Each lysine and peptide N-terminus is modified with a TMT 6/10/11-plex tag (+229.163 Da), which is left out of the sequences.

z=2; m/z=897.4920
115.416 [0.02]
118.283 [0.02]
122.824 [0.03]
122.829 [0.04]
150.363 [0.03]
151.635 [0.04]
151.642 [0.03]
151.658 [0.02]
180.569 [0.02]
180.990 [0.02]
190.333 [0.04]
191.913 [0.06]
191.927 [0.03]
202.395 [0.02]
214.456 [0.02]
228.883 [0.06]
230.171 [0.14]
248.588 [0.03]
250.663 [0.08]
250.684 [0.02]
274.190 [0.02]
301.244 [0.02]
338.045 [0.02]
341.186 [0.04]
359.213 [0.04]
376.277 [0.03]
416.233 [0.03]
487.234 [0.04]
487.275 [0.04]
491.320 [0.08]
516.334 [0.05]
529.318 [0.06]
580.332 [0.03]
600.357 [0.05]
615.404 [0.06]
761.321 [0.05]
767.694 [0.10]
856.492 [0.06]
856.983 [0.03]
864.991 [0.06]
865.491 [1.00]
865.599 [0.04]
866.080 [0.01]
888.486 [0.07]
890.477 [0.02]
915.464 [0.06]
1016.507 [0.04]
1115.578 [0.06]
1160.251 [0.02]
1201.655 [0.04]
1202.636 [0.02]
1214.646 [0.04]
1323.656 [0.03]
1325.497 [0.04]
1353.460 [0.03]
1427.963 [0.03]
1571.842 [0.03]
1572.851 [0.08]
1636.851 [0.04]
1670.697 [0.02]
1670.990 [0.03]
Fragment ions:
- 376.277: y1
- 580.332: y3
- 359.213: b1
- 416.233: b2
- 529.318: b3
- 600.357: b4
- 915.464: b7
- 1016.507: b8
- 1115.578: b9
- 1214.646: b10
- 516.334: y3-CH4SO
- 615.404: y4-CH4SO
- 1201.655: y10-CH4SO
- 865.491: parent-CH4SO 2+
- 888.486: parent-H2O 2+
- 230.171: cleaved tag
Suggested sequence: EGIAGEETVVGM[Oxidation]K
Probability correct: 90%
Modified residues: oxidation on M12
Calculated mass: 1792.9646 Da
Share of listed intensity explained: 52%
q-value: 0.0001
Residues whose order the peaks leave open: G5-E7, G11-M12

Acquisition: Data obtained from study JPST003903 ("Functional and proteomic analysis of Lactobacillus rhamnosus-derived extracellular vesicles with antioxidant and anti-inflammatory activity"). Organism(s): Lacticaseibacillus rhamnosus. The protease used was trypsin. Spectra were acquired by HCD fragmentation.